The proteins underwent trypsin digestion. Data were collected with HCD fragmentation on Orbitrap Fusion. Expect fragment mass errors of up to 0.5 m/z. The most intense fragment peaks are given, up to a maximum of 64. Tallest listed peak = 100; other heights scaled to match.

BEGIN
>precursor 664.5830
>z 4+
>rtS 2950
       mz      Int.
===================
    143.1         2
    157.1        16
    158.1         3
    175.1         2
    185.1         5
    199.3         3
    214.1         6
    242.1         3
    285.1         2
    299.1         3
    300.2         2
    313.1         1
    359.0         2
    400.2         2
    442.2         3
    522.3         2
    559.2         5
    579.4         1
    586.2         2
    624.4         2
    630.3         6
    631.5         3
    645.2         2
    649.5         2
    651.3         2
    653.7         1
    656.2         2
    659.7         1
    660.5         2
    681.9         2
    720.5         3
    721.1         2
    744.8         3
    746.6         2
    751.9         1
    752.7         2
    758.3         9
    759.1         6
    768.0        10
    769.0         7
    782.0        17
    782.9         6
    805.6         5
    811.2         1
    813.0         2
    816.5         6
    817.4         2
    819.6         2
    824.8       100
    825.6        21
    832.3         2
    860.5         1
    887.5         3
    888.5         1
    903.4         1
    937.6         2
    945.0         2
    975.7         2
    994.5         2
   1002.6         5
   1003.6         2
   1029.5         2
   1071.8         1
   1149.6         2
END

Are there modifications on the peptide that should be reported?
Negative.

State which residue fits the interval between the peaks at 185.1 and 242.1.
It works out to 57.0, which fits glycine (G) (residue mass 57.0).

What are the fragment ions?
mz,ion
768.0,y13++
720.5,y18+++
758.3,y19+++ +I
782.0,y20+++ +A
805.6,y21+++ +A
824.8,y22+++ +G
185.1,b2 +AL
242.1,b3 +G
887.5,y15-H2O++
214.1,a3
157.1,a2 or y1-H2O

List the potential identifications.
ALGAAIRNPQEPGRDEEVTEAFER (firm, 99%)